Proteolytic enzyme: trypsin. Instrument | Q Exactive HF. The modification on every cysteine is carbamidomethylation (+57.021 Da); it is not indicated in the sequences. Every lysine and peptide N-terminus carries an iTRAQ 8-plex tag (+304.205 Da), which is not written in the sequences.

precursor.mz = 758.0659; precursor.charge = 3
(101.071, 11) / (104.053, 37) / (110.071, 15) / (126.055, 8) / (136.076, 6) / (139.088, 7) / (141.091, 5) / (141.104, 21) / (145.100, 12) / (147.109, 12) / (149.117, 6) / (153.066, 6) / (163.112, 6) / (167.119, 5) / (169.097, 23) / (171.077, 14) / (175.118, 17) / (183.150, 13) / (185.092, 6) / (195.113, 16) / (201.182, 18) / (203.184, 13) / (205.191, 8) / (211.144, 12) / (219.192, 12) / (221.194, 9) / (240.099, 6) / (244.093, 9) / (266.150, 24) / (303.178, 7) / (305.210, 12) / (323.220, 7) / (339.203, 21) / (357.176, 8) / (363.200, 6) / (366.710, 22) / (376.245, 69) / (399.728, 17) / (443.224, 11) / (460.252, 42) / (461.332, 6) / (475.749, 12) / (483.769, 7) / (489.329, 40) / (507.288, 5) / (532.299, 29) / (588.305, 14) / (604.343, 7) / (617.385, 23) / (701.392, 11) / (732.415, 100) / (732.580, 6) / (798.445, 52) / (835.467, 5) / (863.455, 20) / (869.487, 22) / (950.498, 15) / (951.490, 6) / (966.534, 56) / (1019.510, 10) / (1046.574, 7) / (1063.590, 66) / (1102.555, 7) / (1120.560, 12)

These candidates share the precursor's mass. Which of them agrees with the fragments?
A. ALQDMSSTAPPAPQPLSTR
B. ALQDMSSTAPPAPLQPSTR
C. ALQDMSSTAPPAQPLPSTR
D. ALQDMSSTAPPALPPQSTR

Best fit: B
How many b and y ions does each candidate match? 16 for A, 18 for B, 16 for C and 16 for D.

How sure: 99%
Annotated peaks:
- 101.071: Imm-Q
- 104.053: Imm-M
- 167.119: int PP-CO
- 169.097: int AP
- 175.118: y(1)
- 183.150: int PL-CO
- 185.092: int PS
- 195.113: int PP
- 211.144: int PL
- 244.093: int QD
- 266.150: int APP
- 305.210: cleaved tag
- 339.203: int PLQ
- 357.176: int LQD
- 363.200: y(3)
- 376.245: b(1)
- 399.728: y(7)^2
- 443.224: y(4)-NH3
- 460.252: y(4)
- 461.332: a(2)
- 483.769: y(9)^2
- 489.329: b(2)
- 507.288: int PAPLQ
- 532.299: y(10)^2
- 588.305: y(5)
- 604.343: int PPAPLQ
- 617.385: b(3)
- 701.392: y(6)
- 732.415: b(4)
- 798.445: y(7)
- 835.467: a(5)
- 863.455: b(5)
- 869.487: y(8)
- 950.498: b(6)
- 966.534: y(9)
- 1019.510: b(7)-H2O
- 1046.574: y(10)-NH3
- 1063.590: y(10)
- 1120.560: b(8)-H2O